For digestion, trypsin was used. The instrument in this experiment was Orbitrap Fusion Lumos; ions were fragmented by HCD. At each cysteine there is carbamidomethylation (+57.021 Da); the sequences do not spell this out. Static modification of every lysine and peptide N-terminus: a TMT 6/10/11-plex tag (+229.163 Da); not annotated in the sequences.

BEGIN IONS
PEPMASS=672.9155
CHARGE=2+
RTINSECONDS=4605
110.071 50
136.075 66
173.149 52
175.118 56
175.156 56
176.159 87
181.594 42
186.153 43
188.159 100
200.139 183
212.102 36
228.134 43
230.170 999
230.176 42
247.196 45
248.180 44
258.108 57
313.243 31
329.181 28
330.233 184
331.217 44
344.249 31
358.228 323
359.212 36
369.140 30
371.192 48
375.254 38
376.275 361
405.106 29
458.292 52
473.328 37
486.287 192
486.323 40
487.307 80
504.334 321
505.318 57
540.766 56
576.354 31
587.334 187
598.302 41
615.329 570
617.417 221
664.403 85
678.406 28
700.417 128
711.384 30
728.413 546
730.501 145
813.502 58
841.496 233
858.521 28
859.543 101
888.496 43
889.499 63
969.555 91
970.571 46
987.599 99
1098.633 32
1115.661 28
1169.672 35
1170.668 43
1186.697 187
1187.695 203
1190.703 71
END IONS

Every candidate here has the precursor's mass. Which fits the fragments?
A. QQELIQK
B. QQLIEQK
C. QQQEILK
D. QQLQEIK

The answer is A, QQELIQK.

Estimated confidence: 99%
Fragment ions:
  230.17 tag ion
  258.11 internal QE
  330.23 a1
  358.23 b1
  371.19 internal QEL
  376.28 y1
  458.29 a2
  486.29 b2
  486.32 y2-H2O
  487.31 y2-NH3
  504.33 y2
  587.33 a3
  598.30 b3-NH3
  615.33 b3
  617.42 y3
  664.40 precursor-NH3++
  700.42 a4
  711.38 b4-NH3
  728.41 b4
  730.50 y4
  813.50 a5
  841.50 b5
  859.54 y5
  969.56 b6
  970.57 y6-NH3
  987.60 y6